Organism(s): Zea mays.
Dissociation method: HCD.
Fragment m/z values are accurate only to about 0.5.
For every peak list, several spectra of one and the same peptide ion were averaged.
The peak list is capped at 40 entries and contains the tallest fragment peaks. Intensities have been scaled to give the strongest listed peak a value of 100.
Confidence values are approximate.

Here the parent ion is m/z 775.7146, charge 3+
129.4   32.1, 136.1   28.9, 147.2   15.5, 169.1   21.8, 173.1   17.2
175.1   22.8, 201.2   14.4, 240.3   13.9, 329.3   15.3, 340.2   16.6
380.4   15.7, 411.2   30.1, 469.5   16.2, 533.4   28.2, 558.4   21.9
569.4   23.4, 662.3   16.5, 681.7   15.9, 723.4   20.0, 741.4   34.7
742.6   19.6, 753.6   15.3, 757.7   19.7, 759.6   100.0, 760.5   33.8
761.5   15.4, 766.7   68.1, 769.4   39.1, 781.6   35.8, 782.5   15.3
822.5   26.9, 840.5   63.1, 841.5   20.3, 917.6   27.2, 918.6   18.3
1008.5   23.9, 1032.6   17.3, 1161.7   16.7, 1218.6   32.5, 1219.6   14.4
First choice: C[Carbamidomethyl]GHTLTAVPAVGEDGTPGYIGPR - 0.99
Molecular formula: C100H157N29O33S | Calculated monoisotopic mass: 2324.1219 Da | Matched intensity: 57% | Bond coverage: 12 of 22 | Residues whose order the peaks leave open: C1-L5, T6-A7, G15-T16, P17-I20, G21-P22
Interpreted peaks: 175.1 (y1); 329.3 (y3); 759.6 (y7); 380.4 (y7++); 917.6 (y9); 1032.6 (y10); 1161.7 (y11); 1218.6 (y12); 569.4 (b5); 741.4 (b7); 840.5 (b8); 469.5 (b9++); 1008.5 (b10); 723.4 (b7-H2O); 822.5 (b8-H2O); 136.1 (immonium Y); 742.6 (b7 isotope); 760.5 (y7 isotope); 841.5 (b8 isotope); 918.6 (y9 isotope); 1219.6 (y12 isotope)